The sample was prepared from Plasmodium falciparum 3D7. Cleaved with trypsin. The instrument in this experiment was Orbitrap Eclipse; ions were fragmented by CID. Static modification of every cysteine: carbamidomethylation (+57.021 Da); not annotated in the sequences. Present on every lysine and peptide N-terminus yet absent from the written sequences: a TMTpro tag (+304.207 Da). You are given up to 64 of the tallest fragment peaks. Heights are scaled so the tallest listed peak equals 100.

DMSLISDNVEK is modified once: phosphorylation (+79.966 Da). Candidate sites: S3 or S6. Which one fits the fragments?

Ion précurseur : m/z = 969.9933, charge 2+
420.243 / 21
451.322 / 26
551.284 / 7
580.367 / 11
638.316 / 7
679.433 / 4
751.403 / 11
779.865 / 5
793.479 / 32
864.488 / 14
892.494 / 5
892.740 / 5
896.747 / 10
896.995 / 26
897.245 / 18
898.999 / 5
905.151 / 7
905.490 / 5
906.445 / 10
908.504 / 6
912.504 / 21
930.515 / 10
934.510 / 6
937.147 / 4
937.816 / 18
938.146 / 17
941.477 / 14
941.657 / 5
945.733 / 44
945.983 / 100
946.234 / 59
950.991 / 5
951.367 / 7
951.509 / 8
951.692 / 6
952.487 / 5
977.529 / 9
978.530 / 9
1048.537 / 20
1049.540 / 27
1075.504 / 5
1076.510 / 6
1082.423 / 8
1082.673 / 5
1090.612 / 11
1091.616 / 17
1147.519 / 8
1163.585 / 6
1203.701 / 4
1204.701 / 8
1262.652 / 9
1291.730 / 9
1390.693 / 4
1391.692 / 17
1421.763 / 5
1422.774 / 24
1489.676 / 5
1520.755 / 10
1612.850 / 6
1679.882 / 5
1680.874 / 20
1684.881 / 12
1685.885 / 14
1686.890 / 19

Compatible with b3 at 638.316, b4 at 751.403 and b5 at 864.488: S6. Not compatible: S3. Answer: S6 (DMSLIS(ph)DNVEK).

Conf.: very strong
Annotation: {"y1": 451.322, "y2": 580.367, "y3": 679.433, "y4": 793.479, "y5": 908.504, "y6": 1075.504, "b1": 420.243, "b2": 551.284, "b3": 638.316, "b4": 751.403, "b5": 864.488, "y6-H3PO4": 977.529, "y7-H3PO4": 1090.612, "y8-H3PO4": 1203.701, "y10-H3PO4": 1421.763, "b7-H3PO4": 1048.537, "b10-H3PO4": 1390.693, "y6-H3PO4 13C": 978.530, "y6 13C": 1076.510}